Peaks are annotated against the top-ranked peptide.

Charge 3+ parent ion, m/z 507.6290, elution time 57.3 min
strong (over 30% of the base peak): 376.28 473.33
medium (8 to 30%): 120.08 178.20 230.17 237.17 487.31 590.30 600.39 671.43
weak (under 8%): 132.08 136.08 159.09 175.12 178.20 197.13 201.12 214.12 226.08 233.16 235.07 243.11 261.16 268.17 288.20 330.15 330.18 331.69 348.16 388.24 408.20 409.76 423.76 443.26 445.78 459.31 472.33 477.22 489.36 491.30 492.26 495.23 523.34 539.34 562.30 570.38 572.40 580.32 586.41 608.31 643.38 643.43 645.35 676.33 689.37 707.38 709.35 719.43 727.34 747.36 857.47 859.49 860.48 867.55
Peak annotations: {"376.28": "y1", "473.33": "y2", "237.17": "y2++", "572.40": "y3", "261.16": "b2", "408.20": "b3", "495.23": "b4", "608.31": "b5", "707.38": "b6", "477.22": "b4-H2O", "590.30": "b5-H2O", "643.38": "b6-CH4SO", "689.37": "b6-H2O", "233.16": "a2", "580.32": "a5", "197.13": "int(VP)", "201.12": "int(SL)", "214.12": "int(VN)", "235.07": "int(M[Oxidation]S)", "243.11": "int(NQ)", "330.15": "int(LM[Oxidation]S-H2O)", "348.16": "int(LM[Oxidation]S)", "120.08": "immonium F", "230.17": "intact tag"}
Suggested sequence: FLM[Oxidation]SLVNQVPK[TMT6plex] [99%]
PTMs: oxidation on M3 and a TMT 6/10/11-plex tag on K11
Backbone bonds with an ion: 8 of 10
Order taken from the database: F1-L2, N7-Q8

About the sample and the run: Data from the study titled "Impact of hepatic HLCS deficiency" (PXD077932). The specimen is from Mus musculus. Recorded for this sample: run type: fraction series; material: liver; genotype: Hlcs floxed; time: 24 h fasted; tmt mix: eGFP-injected control and iCre-injected Hlcs liver knockout; fraction: 10. Protease: trypsin. Spectra were recorded on Orbitrap Fusion Lumos using HCD fragmentation.